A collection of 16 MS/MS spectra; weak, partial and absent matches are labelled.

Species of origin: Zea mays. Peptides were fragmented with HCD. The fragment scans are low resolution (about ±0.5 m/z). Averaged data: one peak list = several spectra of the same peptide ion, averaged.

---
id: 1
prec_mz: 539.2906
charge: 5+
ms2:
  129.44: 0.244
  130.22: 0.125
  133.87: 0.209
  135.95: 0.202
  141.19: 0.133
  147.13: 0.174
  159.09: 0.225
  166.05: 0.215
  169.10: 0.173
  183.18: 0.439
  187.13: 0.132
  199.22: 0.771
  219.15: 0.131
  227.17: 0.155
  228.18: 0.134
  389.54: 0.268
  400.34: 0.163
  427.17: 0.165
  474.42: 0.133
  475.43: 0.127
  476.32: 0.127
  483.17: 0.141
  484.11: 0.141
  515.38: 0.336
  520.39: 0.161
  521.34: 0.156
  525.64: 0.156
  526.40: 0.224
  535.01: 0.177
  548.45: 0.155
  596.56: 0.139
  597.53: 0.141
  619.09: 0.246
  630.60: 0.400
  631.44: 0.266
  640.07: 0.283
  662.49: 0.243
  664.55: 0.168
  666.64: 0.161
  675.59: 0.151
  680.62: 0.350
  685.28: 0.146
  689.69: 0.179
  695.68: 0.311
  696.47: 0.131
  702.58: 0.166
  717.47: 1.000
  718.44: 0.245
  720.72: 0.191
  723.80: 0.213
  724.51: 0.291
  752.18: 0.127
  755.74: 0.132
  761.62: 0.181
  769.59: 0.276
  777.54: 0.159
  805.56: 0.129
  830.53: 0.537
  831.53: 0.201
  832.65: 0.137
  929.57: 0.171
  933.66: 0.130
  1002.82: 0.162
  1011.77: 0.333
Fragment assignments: y1 = 147.13; y3 = 400.34; y4 = 515.38; y5 = 630.60; y6 = 717.47; y7 = 830.53; y8 = 929.57; y13 2+ = 702.58; y19 2+ = 1011.77; b2 = 227.17; a2 = 199.22; y6 iso1 = 718.44; y7 iso1 = 831.53
Best hit: LLPLPHPVIGHDGASVC[Carbamidomethyl]VISDDRPK
Estimated confidence: confident
Runners-up: none close
PTMs: carbamidomethylation on C17
Elemental formula: C119H194N34O35S

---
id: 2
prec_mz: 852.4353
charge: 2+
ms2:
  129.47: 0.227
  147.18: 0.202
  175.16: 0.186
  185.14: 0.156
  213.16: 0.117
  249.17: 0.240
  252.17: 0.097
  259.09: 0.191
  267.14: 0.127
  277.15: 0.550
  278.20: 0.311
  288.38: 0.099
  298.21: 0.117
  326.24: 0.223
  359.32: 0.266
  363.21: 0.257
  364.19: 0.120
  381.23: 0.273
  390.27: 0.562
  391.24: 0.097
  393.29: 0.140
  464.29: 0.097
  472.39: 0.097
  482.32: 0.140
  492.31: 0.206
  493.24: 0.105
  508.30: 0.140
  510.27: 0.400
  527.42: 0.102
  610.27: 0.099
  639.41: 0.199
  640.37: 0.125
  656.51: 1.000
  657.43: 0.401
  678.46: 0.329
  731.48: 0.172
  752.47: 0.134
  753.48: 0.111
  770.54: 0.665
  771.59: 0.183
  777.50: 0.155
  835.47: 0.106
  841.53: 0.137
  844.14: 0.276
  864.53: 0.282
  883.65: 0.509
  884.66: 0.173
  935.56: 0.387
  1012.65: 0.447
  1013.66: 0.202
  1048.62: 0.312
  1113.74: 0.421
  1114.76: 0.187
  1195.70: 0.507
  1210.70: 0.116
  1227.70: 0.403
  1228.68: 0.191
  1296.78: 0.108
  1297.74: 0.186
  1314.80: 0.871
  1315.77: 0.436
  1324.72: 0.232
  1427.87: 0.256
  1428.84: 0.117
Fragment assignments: y1 = 175.16; y2 = 288.38; y3 = 359.32; y4 = 472.39; y6 = 656.51; y7 = 770.54; y8 = 883.65; y9 = 1012.65; y10 = 1113.74; y11 = 1227.70; y12 = 1314.80; y13 = 1427.87; b2 = 277.15; b3 = 390.27; b9 = 1048.62; y6-NH3 = 639.41; y11-NH3 = 1210.70; y12-H2O = 1296.78; y12-NH3 = 1297.74; b2-H2O = 259.09; a2 = 249.17; b3 iso1 = 391.24; y6 iso1 = 657.43; y7 iso1 = 771.59; y8 iso1 = 884.66; y9 iso1 = 1013.66; y10 iso1 = 1114.76; y11 iso1 = 1228.68; y12 iso1 = 1315.77; y13 iso1 = 1428.84
Best hit: M[Oxidation]ELSNTELNPSIALR
Estimated confidence: confident
Runners-up: none close
PTMs: oxidation on M1
Elemental formula: C71H122N20O26S

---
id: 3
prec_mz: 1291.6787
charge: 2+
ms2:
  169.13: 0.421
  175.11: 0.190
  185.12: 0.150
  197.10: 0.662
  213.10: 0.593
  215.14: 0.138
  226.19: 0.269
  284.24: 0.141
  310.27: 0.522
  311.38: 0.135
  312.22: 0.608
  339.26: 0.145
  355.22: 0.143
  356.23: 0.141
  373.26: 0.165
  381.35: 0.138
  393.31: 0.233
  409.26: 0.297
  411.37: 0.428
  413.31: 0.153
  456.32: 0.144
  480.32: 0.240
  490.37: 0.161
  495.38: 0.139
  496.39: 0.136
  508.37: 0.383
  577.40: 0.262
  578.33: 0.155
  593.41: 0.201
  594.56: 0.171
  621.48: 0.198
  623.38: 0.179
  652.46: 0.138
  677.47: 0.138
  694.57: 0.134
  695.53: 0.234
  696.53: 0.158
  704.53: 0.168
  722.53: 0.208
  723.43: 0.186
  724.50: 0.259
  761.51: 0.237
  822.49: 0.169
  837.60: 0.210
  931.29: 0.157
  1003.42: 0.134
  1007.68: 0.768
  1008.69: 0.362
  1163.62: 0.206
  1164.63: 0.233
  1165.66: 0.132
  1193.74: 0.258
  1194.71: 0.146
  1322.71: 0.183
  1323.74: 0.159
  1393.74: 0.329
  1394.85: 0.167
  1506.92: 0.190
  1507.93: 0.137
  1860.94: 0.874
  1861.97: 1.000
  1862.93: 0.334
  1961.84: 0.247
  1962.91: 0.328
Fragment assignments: y1 = 175.11; y3 = 373.26; y5 = 577.40; y6 = 724.50; y7 = 837.60; y9 = 1007.68; y11 = 1193.74; y12 = 1322.71; y13 = 1393.74; y14 = 1506.92; y17 = 1860.94; y17 2+ = 931.29; b2 = 213.10; b3 = 312.22; b4 = 409.26; b5 = 508.37; b6 = 621.48; b7 = 722.53; y3-H2O = 355.22; b5-H2O = 490.37; b7-H2O = 704.53; a2 = 185.12; a3 = 284.24; a4 = 381.35; a5 = 480.32; a6 = 593.41; a7 = 694.57; y9 iso1 = 1008.69; y11 iso1 = 1194.71; y12 iso1 = 1323.74; y13 iso1 = 1394.85; y14 iso1 = 1507.93; y17 iso1 = 1861.97
Best hit: PDVPVITPQELAEADGILFGFPTR
Estimated confidence: confident
Runners-up: none close
PTMs: none
Elemental formula: C119H184N28O36

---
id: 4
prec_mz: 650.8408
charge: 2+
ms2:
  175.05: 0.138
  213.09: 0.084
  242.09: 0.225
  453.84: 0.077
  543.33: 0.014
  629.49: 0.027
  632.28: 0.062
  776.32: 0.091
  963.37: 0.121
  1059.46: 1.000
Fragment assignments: y1 = 175.05; y6 = 776.32; y9 = 1059.46; b2 = 242.09; y5-H2O = 629.49
Best hit: LKPGEEELETR
Estimated confidence: probable
Runners-up: none close
PTMs: none
Elemental formula: C55H93N15O21

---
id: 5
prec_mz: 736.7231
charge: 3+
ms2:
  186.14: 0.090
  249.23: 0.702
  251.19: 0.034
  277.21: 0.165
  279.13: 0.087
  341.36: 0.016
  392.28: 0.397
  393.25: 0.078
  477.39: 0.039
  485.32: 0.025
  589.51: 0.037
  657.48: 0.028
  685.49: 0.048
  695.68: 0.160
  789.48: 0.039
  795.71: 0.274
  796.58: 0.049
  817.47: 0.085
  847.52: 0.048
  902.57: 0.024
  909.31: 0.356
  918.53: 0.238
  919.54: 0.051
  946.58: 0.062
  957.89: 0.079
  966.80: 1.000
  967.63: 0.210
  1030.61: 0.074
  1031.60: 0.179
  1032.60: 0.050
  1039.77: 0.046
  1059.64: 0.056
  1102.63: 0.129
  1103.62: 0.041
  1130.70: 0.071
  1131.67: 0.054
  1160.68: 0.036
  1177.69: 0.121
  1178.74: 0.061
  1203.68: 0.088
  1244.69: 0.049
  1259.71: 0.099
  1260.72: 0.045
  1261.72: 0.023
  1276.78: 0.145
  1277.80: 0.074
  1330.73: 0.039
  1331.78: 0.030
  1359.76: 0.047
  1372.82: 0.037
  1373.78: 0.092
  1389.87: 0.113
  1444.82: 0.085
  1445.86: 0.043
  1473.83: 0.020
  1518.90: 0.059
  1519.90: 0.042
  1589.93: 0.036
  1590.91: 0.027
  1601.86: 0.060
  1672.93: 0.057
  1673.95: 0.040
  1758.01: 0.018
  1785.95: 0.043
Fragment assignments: y10 = 1177.69; y10 2+ = 589.51; y11 = 1276.78; y12 = 1389.87; y12 2+ = 695.68; y13 = 1518.90; y14 = 1589.93; y14 2+ = 795.71; y16 2+ = 909.31; y17 2+ = 966.80; b2 = 277.21; b3 = 392.28; b10 = 1160.68; y9-H2O = 1030.61; y11-NH3 = 1259.71; y12-NH3 = 1372.82; a2 = 249.23; a4 = 477.39; b9 or b18 2+ = 1031.60; b3 iso1 = 393.25; y10 iso1 = 1178.74; y11-NH3 iso1 = 1260.72; y11 iso1 = 1277.80; y13 iso1 = 1519.90; y14 iso1 = 1590.91
Best hit: LYDINAELVEDRGFLEALK
Estimated confidence: probable
Runners-up: none close
PTMs: none
Elemental formula: C100H158N24O32

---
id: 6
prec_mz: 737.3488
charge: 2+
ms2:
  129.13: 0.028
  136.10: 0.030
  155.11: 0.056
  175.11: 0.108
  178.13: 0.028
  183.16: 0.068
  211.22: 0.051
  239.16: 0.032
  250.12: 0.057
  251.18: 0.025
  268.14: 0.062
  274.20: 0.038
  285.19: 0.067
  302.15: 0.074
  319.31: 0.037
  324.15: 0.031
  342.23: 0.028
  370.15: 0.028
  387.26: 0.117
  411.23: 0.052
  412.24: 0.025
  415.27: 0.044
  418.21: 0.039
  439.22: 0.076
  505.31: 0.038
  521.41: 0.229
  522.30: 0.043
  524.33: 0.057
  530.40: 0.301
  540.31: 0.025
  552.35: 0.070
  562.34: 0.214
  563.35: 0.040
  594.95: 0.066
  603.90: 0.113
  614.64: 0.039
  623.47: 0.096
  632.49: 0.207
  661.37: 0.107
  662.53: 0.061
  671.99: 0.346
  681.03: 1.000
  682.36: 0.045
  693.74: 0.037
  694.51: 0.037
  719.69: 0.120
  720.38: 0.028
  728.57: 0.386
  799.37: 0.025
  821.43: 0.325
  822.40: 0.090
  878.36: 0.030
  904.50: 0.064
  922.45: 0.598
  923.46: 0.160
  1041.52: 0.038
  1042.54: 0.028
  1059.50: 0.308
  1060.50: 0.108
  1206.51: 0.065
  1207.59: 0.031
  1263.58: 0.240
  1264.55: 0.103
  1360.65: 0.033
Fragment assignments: y1 = 175.11; y4 = 418.21; y5 = 505.31; y6 = 562.34; y7 = 661.37; y8 = 821.43; y8 2+ = 411.23; y9 = 922.45; y10 = 1059.50; y10 2+ = 530.40; y11 = 1206.51; y11 2+ = 603.90; y12 = 1263.58; y12 2+ = 632.49; y13 = 1360.65; y13 2+ = 681.03; b2 = 211.22; b3 = 268.14; b4 = 415.27; b5 = 552.35; y9-H2O = 904.50; y10-H2O = 1041.52; y10-H2O 2+ = 521.41; y12-H2O 2+ = 623.47; y13-H2O 2+ = 671.99; b3-H2O = 250.12; a2 = 183.16; a4 = 387.26; a5 = 524.33; prec-H2O 2+ = 728.57; y6 iso1 = 563.35; y8 iso1 = 822.40; y9 iso1 = 923.46; y10 iso1 = 1060.50; y11 iso1 = 1207.59; y12 iso1 = 1264.55
Best hit: LPGFHTC[Carbamidomethyl]VGSGGQ[Deamidated]R
Estimated confidence: confident
Runners-up: none close
PTMs: carbamidomethylation on C7 and deamidation on Q13
Elemental formula: C62H96N20O20S

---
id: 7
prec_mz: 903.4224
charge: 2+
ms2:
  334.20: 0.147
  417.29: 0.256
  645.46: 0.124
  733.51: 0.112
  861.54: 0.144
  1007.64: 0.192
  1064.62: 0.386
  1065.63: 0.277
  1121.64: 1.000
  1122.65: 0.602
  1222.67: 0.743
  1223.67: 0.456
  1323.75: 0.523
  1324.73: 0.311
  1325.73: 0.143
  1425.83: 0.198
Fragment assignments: y3 = 417.29; y5 = 645.46; y8 = 1007.64; y9 = 1064.62; y10 = 1121.64; y11 = 1222.67; y12 = 1323.75; y9 iso1 = 1065.63; y10 iso1 = 1122.65; y11 iso1 = 1223.67; y12 iso1 = 1324.73
Best hit: MSYTTTGGFQSVELER
Estimated confidence: probable
Runners-up: none close
PTMs: none
Elemental formula: C77H120N20O28S

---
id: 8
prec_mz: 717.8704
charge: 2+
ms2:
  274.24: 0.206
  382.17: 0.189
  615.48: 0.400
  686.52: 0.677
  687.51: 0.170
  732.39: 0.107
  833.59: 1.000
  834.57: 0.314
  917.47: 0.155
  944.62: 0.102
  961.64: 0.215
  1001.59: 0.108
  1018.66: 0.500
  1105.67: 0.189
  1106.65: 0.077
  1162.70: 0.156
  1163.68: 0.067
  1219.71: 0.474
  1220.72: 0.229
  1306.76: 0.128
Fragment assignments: y2 = 274.24; y5 = 615.48; y6 = 686.52; y7 = 833.59; y8 = 961.64; y9 = 1018.66; y10 = 1105.67; y11 = 1162.70; y12 = 1219.71; y13 = 1306.76; y8-NH3 = 944.62; y9-NH3 = 1001.59; b8-NH3 = 732.39; b10-H2O = 917.47; y6 iso1 = 687.51; y7 iso1 = 834.57; y10 iso1 = 1106.65; y11 iso1 = 1163.68; y12 iso1 = 1220.72
Best hit: QSGGSGQFADILVR
Estimated confidence: confident
Runners-up: none close
PTMs: none
Elemental formula: C61H99N19O21

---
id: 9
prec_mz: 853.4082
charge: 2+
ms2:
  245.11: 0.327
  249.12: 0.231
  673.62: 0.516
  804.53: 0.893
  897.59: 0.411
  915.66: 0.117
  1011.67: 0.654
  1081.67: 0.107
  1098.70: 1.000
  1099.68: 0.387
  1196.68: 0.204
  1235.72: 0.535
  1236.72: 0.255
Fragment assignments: y10 = 1196.68; b2 = 245.11; y8-H3PO4 = 897.59; y9-H3PO4 = 1011.67; y10-H3PO4 = 1098.70; y11-H3PO4 = 1235.72; prec-H3PO4 2+ = 804.53; y10-H3PO4 iso1 = 1099.68; y11-H3PO4 iso1 = 1236.72
Best hit: MLQHSNS[Phospho]ANELLLR
Estimated confidence: possible
Runners-up: MLQHS[Phospho]NSANELLLR [unlikely]

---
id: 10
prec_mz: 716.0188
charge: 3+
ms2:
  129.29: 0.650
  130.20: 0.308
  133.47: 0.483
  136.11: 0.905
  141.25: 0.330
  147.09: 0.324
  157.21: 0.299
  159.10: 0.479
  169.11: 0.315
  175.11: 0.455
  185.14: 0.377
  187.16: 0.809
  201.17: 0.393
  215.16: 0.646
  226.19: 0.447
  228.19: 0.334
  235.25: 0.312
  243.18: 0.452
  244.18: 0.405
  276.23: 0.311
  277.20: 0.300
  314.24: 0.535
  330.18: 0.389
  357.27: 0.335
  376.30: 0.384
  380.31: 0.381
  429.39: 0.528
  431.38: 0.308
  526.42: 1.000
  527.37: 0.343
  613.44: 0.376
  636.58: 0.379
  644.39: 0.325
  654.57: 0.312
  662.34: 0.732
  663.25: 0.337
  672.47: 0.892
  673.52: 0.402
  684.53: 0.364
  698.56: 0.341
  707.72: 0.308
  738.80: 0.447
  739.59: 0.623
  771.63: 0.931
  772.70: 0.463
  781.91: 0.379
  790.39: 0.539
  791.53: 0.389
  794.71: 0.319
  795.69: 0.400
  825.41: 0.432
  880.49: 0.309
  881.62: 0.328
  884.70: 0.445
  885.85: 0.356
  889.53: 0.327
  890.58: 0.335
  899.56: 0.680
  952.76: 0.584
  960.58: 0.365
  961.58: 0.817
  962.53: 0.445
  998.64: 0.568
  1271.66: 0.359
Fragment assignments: y1 = 147.09; y4 = 429.39; y5 = 526.42; y6 = 613.44; y7 = 684.53; y8 = 771.63; y9 = 899.56; y10 = 998.64; y12 = 1271.66; y12 2+ = 636.58; y17 2+ = 952.76; b2 = 243.18; a2 = 215.16; imm(W) = 159.10; y5 iso1 = 527.37; y8 iso1 = 772.70
Best hit: NQWESMVC[Carbamidomethyl]LVQSASPPGKK
Estimated confidence: confident
Runners-up: none close
PTMs: carbamidomethylation on C8
Elemental formula: C92H148N26O29S2

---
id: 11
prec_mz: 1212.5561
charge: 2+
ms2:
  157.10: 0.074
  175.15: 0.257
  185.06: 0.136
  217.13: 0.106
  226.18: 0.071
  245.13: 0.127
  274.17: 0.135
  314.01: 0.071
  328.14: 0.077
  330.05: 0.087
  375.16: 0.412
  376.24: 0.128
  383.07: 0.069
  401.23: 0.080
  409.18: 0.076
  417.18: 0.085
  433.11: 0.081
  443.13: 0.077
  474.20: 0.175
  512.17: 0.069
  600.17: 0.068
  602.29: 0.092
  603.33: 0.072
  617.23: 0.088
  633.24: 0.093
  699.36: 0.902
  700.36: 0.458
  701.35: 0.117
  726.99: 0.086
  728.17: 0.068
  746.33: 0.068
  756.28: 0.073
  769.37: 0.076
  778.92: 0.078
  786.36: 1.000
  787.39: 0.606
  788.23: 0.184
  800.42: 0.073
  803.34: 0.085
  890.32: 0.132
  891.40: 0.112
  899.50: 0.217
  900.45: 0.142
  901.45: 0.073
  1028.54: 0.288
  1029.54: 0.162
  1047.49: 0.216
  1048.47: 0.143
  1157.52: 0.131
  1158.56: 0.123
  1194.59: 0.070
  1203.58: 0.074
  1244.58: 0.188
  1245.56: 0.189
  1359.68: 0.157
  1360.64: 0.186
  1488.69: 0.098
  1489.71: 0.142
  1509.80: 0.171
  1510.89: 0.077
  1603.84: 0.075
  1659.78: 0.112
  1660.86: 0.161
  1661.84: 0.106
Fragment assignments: y1 = 175.15; y2 = 274.17; y3 = 375.16; y4 = 474.20; y5 = 603.33; y8 = 900.45; y9 = 1029.54; y10 = 1158.56; y11 = 1245.56; y12 = 1360.64; y13 = 1489.71; y14 = 1603.84; y15 = 1660.86; b2 = 185.06; b4 = 401.23; b6 = 617.23; y7-H2O = 769.37; b4-H2O = 383.07; b5-H2O = 512.17; b6-NH3 = 600.17; b7-H2O = 746.33; b8-H2O = 803.34; b10-NH3 = 1047.49; prec-H2O 2+ = 1203.58; y3 iso1 = 376.24; y8 iso1 = 901.45; b10-NH3 iso1 = 1048.47; y15 iso1 = 1661.84
Best hit: LATDESFGNEDSEEISPQ[Deamidated]VTVR
Estimated confidence: possible
Runners-up: LATDESFGN[Deamidated]EDSEEISPQVTVR [possible]

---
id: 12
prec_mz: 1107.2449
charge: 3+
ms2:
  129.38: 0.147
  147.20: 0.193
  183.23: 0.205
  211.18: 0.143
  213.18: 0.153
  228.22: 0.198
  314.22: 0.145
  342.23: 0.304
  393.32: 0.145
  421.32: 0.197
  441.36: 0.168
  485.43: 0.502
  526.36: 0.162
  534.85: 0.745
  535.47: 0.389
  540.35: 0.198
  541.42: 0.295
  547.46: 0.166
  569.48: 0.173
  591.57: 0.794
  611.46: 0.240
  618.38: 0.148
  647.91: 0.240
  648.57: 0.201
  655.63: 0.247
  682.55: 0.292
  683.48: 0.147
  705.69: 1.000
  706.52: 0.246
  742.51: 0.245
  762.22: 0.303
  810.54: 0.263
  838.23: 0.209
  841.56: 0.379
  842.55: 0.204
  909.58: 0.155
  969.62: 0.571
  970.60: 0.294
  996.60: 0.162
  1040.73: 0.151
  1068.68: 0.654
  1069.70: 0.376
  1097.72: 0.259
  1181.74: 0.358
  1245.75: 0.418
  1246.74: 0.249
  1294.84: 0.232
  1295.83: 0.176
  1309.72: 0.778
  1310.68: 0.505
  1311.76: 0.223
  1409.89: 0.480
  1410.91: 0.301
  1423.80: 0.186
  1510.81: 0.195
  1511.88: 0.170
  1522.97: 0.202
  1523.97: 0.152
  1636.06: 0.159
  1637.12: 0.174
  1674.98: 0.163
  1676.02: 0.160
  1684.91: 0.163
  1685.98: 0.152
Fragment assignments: y1 = 147.20; y3 = 393.32; y4 = 540.35; y5 = 611.46; y6 = 682.55; y7 = 810.54; y8 = 909.58; y9 = 996.60; y10 = 1097.72; y12 = 1309.72; y12 2+ = 655.63; y13 = 1423.80; y14 = 1510.81; y16 = 1684.91; b2 = 228.22; b5 = 541.42; b8 = 742.51; b9 = 841.56; b9 2+ = 421.32; b10 = 969.62; b10 2+ = 485.43; b11 = 1068.68; b11 2+ = 534.85; b12 = 1181.74; b12 2+ = 591.57; b13 = 1294.84; b13 2+ = 647.91; b14 = 1409.89; b14 2+ = 705.69; b15 = 1522.97; b15 2+ = 762.22; b16 = 1636.06; b2-NH3 = 211.18; a11 = 1040.73; y6 iso1 = 683.48; b9 iso1 = 842.55; b10 iso1 = 970.60; b11 iso1 = 1069.70; b13 iso1 = 1295.83; y12 iso1 = 1310.68; b14 iso1 = 1410.91; y14 iso1 = 1511.88; b15 iso1 = 1523.97; b16 iso1 = 1637.12; y16 iso1 = 1685.98
Best hit: RAIAESGGVQVLLDLISSSNPDTSVQAAM[Oxidation]FVK
Estimated confidence: confident
Runners-up: none close
PTMs: oxidation on M29
Elemental formula: C143H239N39O49S

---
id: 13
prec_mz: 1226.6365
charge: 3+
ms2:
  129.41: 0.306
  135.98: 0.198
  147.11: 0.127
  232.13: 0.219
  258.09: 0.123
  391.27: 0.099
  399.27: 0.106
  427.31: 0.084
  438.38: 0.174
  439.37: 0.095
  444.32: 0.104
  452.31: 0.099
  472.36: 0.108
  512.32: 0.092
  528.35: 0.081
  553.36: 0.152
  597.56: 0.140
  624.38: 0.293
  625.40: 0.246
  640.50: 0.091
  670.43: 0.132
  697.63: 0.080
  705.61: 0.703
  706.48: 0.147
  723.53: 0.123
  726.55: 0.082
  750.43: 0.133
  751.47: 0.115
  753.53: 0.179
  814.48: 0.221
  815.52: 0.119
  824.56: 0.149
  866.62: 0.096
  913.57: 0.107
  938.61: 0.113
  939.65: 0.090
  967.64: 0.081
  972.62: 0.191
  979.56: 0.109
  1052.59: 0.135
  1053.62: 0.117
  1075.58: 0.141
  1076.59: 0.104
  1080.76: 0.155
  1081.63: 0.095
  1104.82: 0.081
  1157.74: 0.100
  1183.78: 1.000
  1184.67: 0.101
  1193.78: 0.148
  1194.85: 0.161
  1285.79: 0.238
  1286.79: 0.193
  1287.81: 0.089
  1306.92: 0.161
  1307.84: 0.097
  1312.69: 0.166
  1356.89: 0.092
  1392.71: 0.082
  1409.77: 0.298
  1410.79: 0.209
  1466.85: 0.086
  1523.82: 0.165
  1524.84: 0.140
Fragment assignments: y1 = 147.11; y3 = 438.38; y4 = 553.36; y5 = 624.38; y6 = 723.53; y7 = 824.56; y8 = 938.61; y9 = 1052.59; y11 = 1312.69; y12 = 1409.77; y12 2+ = 705.61; y13 = 1466.85; y14 = 1523.82; b4 = 452.31; b7 = 753.53; b8 = 866.62; b9 = 979.56; b10 = 1080.76; b11 = 1193.78; b11 2+ = 597.56; b12 = 1306.92; b22 2+ = 1183.78; y12-NH3 = 1392.71; b10 iso1 = 1081.63; b12 iso1 = 1307.84; y12 iso1 = 1410.79; y14 iso1 = 1524.84
Best hit: LLKPDGELLTLIYLISDQEGGPPYNNTVADYQK
Estimated confidence: confident
Runners-up: none close
PTMs: none
Elemental formula: C167H261N39O54

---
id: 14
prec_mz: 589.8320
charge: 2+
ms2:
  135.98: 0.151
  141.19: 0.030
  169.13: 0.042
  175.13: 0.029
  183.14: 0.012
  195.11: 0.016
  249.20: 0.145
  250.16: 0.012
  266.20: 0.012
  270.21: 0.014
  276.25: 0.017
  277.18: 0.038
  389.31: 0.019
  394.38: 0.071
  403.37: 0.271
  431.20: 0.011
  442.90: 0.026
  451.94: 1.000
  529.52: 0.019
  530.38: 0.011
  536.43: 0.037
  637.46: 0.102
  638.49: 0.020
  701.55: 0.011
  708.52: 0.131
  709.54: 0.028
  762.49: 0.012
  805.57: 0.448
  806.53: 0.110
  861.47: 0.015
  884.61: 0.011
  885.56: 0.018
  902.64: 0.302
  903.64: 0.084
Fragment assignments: y1 = 175.13; y2 = 276.25; y3 = 389.31; y4 = 536.43; y5 = 637.46; y6 = 708.52; y7 = 805.57; y7 2+ = 403.37; y8 = 902.64; y8 2+ = 451.94; b2 = 277.18; b8 = 903.64; y7-H2O 2+ = 394.38; y8-H2O = 884.61; y8-H2O 2+ = 442.90; a2 = 249.20; imm(Y) = 135.98; y5 iso1 = 638.49; y6 iso1 = 709.54; y7 iso1 = 806.53
Best hit: LYPPATFLTR
Estimated confidence: confident
Runners-up: none close
PTMs: none
Elemental formula: C57H87N13O14

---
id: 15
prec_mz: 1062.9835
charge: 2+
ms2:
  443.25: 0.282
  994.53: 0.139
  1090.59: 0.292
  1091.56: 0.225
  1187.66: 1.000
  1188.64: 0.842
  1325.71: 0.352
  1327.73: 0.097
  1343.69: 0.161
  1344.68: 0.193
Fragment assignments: y9 = 1090.59; y10 = 1187.66; b4 = 443.25; b12-H2O = 1325.71; b12 or y12-H3PO4 = 1343.69; y9 iso1 = 1091.56; y10 iso1 = 1188.64
Best hit: LSNQQISS[Phospho]PPPNYEDVTR
Estimated confidence: possible
Runners-up: LSNQQIS[Phospho]SPPPNYEDVTR [unlikely]; LS[Phospho]NQQISSPPPNYEDVTR [unlikely]

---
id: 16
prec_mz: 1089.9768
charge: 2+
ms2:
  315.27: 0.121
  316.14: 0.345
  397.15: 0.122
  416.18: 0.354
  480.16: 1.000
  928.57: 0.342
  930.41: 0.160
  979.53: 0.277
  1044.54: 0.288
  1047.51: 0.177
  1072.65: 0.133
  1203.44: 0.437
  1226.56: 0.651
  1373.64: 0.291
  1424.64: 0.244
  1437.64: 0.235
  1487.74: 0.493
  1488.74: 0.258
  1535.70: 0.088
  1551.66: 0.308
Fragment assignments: y4 = 480.16; y8 = 928.57; y10 = 1203.44; y12 = 1437.64; y13 = 1551.66; y3-H2O = 315.27; y3-NH3 = 316.14
Best hit: LASIDQNM[Oxidation]SC[Carbamidomethyl]DTAYLM[Oxidation]TGR
Estimated confidence: probable
Runners-up: none close
PTMs: oxidation on M8, carbamidomethylation on C10 and oxidation on M16
Elemental formula: C87H143N25O34S3